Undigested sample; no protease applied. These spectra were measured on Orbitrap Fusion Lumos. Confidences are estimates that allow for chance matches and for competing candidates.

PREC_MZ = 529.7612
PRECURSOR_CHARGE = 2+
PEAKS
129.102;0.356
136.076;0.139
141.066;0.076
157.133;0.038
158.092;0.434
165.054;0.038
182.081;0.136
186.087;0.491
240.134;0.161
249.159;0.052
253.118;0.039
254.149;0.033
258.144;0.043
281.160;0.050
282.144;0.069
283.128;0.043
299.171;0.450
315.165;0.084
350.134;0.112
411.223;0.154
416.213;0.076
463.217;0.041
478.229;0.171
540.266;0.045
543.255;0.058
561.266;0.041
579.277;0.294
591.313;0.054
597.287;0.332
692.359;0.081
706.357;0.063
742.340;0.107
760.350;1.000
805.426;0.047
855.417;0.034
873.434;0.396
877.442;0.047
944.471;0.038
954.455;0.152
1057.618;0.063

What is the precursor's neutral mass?
1057.508 Da; that is (m/z − 1.00728) times 2.

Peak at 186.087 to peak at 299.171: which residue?
For a gap of 113.084, the match is leucine or isoleucine (L/I), with residue mass 113.084.

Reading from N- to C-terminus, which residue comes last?
It is tyrosine (Y).

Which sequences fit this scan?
{"NAIYGEKTY": "99%"}

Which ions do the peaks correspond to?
[(182.081, "y1"), (283.128, "y2"), (411.223, "y3"), (540.266, "y4"), (597.287, "y5"), (760.350, "y6"), (873.434, "y7"), (944.471, "y8"), (186.087, "b2"), (299.171, "b3"), (877.442, "b8"), (579.277, "y5-H2O"), (742.340, "y6-H2O"), (855.417, "y7-H2O"), (281.160, "b3-H2O"), (282.144, "b3-NH3"), (158.092, "a2"), (240.134, "internal EK-H2O"), (258.144, "internal EK"), (315.165, "internal GEK"), (350.134, "internal YGE"), (416.213, "internal GEKT"), (463.217, "internal IYGE"), (478.229, "internal YGEK"), (136.076, "Y immonium")]

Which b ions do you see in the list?
b2, b3 and b8.